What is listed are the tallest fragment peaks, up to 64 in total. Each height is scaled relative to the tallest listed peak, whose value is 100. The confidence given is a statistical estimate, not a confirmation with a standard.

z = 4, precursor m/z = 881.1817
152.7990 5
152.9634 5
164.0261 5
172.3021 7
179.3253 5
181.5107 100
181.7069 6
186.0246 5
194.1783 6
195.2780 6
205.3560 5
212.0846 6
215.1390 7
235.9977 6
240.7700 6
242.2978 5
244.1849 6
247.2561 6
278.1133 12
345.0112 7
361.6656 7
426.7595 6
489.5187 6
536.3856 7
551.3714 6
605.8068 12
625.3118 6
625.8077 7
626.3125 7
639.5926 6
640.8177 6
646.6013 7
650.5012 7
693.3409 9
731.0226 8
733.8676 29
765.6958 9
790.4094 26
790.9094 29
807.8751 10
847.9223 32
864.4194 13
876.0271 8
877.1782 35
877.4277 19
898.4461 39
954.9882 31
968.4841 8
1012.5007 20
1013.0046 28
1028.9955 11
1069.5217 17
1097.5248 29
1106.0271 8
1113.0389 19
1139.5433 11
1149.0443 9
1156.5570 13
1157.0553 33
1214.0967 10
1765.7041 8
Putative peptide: YNPHITELELSSNDLTDLPDELEEFRYLR
Confidence: 0.90
Theoretical neutral mass: 3520.6998 Da
Intensity explained: 47%
Bond coverage: 13 of 28
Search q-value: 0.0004
Precursor neutral mass: 3520.698 Da
Marked peaks:
152.7990 5 unassigned
152.9634 5 unassigned
164.0261 5 unassigned
172.3021 7 unassigned
179.3253 5 unassigned
181.5107 100 unassigned
181.7069 6 unassigned
186.0246 5 unassigned
194.1783 6 unassigned
195.2780 6 unassigned
205.3560 5 unassigned
212.0846 6 unassigned
215.1390 7 unassigned
235.9977 6 unassigned
240.7700 6 unassigned
242.2978 5 unassigned
244.1849 6 unassigned
247.2561 6 unassigned
278.1133 12 b2
345.0112 7 unassigned
361.6656 7 unassigned
426.7595 6 unassigned
489.5187 6 unassigned
536.3856 7 unassigned
551.3714 6 unassigned
605.8068 12 b10²⁺
625.3118 6 b5
625.8077 7 unassigned
626.3125 7 unassigned
639.5926 6 unassigned
640.8177 6 unassigned
646.6013 7 unassigned
650.5012 7 unassigned
693.3409 9 unassigned
731.0226 8 unassigned
733.8676 29 y11²⁺
765.6958 9 unassigned
790.4094 26 y12²⁺
790.9094 29 y12²⁺+i
807.8751 10 unassigned
847.9223 32 y13²⁺
864.4194 13 unassigned
876.0271 8 unassigned
877.1782 35 unassigned
877.4277 19 unassigned
898.4461 39 y14²⁺
954.9882 31 y15²⁺
968.4841 8 b8
1012.5007 20 y16²⁺
1013.0046 28 y16²⁺+i
1028.9955 11 unassigned
1069.5217 17 y17²⁺
1097.5248 29 b9
1106.0271 8 unassigned
1113.0389 19 y18²⁺
1139.5433 11 unassigned
1149.0443 9 unassigned
1156.5570 13 y19²⁺
1157.0553 33 y19²⁺+i
1214.0967 10 unassigned
1765.7041 8 unassigned

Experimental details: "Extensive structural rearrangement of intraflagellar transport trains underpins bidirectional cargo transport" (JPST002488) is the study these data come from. organism=Chlamydomonas reinhardtii. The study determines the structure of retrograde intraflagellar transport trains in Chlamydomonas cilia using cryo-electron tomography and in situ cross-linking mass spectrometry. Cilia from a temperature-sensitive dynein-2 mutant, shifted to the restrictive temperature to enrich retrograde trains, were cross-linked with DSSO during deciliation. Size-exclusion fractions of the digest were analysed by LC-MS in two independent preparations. Recorded for this sample: strain: CC-4422 (dhc1b-3, mt+); genotype: dhc1b-3 temperature-sensitive dynein-2 heavy chain mutant; material: cilia; treatment: 34 °C for 10 hours, in situ DSSO cross-linking; medium: Tris-acetate-phosphate (TAP); extract: DSSO cross-linked peptides, size exclusion chromatography fraction; fraction: SEC A4. Protease for the digest: trypsin. The instrument in this experiment was Orbitrap Eclipse.